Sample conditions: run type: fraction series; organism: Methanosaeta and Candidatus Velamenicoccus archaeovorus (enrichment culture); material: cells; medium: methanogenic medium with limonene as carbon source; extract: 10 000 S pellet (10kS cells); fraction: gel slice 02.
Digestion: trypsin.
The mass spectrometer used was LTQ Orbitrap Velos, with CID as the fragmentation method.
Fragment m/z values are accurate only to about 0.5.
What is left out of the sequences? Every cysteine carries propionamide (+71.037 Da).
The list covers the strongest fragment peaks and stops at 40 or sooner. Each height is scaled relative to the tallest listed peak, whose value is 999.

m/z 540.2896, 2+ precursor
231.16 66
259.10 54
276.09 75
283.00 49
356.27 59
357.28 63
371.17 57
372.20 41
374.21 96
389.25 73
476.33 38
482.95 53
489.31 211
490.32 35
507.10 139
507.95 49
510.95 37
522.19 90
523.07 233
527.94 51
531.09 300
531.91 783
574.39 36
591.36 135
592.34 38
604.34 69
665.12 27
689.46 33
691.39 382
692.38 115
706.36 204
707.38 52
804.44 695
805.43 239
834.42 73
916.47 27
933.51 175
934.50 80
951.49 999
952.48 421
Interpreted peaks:
ion	m/z
y3	374.21
y4	489.31
y5	604.34
y6	691.39
y7	804.44
y8	951.49
b2	276.09
b3	389.25
b4	476.33
b5	591.36
b6	706.36
b7	834.42
b8	933.51
y3-H2O	356.27
y3-NH3	357.28
b2-NH3	259.10
b3-H2O	371.17
b5-NH3	574.39
b6-NH3	689.46
b8-NH3	916.47
p-H2O(2+)	531.09
y4 iso1	490.32
b5 iso1	592.34
y6 iso1	692.38
b6 iso1	707.38
y7 iso1	805.43
y8 iso1	952.48
Possible peptides:
  KFISDDQVK [99%]
Modified residues: none
Mass error: -1.1 ppm
Intensity explained: 74%
Measured neutral mass: 1078.565 Da
Residues the ladder does not order: none